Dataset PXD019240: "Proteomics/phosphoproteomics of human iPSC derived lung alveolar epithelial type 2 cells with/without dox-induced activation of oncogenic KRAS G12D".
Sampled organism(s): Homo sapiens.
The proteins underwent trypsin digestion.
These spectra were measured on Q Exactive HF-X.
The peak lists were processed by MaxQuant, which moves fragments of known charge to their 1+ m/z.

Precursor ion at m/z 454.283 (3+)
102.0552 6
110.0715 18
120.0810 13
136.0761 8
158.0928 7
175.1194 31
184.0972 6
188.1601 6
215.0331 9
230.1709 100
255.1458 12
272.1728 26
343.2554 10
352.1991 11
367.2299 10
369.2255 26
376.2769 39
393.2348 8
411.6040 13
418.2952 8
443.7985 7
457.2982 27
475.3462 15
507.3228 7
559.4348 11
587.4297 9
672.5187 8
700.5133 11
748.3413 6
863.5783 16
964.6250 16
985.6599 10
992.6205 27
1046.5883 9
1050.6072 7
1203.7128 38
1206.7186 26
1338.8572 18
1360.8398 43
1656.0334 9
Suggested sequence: (tmt)-K(tmt)IYEPPR (very high)
Mods: a TMT 6/10/11-plex tag on the N-terminus and a TMT 6/10/11-plex tag on K1
Formula: C58[13C]8H107N13[15N]2O15
Calculated mass: 1359.8280 Da
Protein: Diphthine methyl ester synthase (DPH5, Q9H2P9)
Observed mass: 1359.827 Da
Residues whose order the peaks leave open: none
Matched peaks:
ion	m/z
immonium E	102.0552
immonium Y	136.0761
y1-NH3	158.0928
y1	175.1194
cleaved tag	230.1709
y2-NH3	255.1458
y2	272.1728
y3-NH3	352.1991
y3	369.2255
a1	559.4348
b1	587.4297
a2	672.5187
b2	700.5133
b3	863.5783
a4	964.6250
b4	992.6205
parent	1360.8398